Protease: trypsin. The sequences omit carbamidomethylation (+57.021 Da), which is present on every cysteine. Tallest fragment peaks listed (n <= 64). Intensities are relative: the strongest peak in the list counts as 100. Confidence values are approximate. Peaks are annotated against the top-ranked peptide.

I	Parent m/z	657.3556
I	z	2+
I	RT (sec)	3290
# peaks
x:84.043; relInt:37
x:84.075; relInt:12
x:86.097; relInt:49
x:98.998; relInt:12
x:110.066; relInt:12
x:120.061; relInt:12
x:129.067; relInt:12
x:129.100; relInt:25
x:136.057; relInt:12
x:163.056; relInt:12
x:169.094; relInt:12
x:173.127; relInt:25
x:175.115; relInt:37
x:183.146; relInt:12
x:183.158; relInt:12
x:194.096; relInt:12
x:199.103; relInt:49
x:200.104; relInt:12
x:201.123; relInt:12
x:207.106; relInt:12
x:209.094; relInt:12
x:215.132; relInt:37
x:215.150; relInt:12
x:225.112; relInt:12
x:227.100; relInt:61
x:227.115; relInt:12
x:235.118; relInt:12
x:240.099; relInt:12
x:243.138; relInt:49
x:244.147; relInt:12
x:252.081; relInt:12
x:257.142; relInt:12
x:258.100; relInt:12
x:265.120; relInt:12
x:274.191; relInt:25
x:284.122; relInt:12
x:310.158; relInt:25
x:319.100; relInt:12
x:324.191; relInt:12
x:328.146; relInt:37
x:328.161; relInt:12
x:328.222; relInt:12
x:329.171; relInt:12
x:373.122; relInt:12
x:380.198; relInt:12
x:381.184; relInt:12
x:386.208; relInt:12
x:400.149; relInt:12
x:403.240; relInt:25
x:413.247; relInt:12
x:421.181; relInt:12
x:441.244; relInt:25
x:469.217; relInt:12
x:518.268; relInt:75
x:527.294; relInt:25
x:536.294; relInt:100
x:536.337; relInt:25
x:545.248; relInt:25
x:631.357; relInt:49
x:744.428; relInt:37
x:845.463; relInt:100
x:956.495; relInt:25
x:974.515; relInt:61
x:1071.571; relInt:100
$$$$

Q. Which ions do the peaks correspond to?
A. 274.191 [y2]; 744.428 [y6]; 845.463 [y7]; 974.515 [y8]; 1071.571 [y9]; 536.294 [y9²⁺]; 243.138 [b2]; 386.208 [y3-NH3]; 956.495 [y8-H2O]; 328.222 [int(TLL)]; 86.097 [Imm-L/I]

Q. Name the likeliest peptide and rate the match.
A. LEPETLLDEVR
Conf.: 0.99

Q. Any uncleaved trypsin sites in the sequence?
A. None present.

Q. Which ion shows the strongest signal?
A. The ion at m/z 536.294 is y9²⁺, corresponding to the last 9 residues (PETLLDEVR), charge 2+.

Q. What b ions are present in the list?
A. b2.

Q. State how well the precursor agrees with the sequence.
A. Expected m/z 657.3510; deviation +7.0 ppm.